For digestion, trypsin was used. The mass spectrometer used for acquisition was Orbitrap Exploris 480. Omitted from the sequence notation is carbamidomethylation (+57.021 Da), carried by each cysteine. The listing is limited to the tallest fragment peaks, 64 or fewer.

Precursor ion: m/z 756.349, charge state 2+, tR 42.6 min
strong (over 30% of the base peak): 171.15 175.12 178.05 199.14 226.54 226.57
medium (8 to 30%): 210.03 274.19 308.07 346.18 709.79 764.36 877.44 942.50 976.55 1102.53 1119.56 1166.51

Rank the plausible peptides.
VVM(+15.99)CEIDEM(+15.99)VVR [very high, 99%]

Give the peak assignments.
a2	171.15
y1	175.12
b2	199.14
y2	274.19
b3	346.18
y6	764.36
y7	877.44
y9	1166.51

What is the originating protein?
Polyamine aminopropyltransferase (speE, A0A172T3N7, Fervidobacterium pennivorans), residues 114 to 125.

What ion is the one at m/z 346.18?
The signal at m/z 346.18 is annotated b3: the first 3 residues (VVM), charge 1+.